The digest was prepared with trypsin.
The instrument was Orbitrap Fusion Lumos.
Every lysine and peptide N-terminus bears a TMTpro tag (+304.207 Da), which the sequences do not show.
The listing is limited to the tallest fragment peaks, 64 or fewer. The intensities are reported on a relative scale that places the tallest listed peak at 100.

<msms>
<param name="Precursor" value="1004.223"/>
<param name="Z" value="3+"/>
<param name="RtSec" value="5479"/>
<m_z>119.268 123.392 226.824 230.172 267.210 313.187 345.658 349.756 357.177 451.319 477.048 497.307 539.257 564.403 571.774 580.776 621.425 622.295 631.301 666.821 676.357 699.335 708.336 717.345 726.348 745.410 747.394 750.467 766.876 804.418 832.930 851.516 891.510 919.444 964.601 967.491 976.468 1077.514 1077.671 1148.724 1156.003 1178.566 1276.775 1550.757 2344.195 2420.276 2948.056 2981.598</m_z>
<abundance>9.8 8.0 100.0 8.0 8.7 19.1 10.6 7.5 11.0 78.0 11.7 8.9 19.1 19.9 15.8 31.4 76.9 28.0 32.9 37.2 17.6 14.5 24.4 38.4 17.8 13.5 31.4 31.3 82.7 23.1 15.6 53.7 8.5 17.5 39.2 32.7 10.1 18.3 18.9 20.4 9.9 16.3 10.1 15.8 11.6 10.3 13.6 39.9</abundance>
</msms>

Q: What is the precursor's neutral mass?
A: It is 3009.647 Da, since (m/z − 1.00728) × 3 gives that value.

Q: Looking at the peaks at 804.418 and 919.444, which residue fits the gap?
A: The peaks are 115.026 apart, matching aspartate (D) with residue mass 115.027.

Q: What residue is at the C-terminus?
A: Residue: lysine (K).

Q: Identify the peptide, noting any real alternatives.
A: ANDAAGDGTTTATVLAQAIITEGLK
Assignment confidence: very strong
Other contenders: none found

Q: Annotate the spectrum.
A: 451.319: y1+, 621.425: y3+, 851.516: y5+, 964.601: y6+, 747.394: b5+, 750.467: y4+, 804.418: b6+, 1148.724: y8+, 564.403: y2+, 313.187: internal LAQ, 1077.514: b9+, 676.357: b4+, 919.444: b7+, 1178.566: b10+, 1550.757: b14+, 976.468: b8+, 1276.775: y9+

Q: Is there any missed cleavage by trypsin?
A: There are none.

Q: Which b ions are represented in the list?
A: b4, b5, b6, b7, b8, b9, b10 and b14.

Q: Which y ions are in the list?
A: y1, y2, y3, y4, y5, y6, y8 and y9.

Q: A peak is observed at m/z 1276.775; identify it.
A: The ion at m/z 1276.775 is y9+, corresponding to the last 9 residues (QAIITEGLK), charge 1+.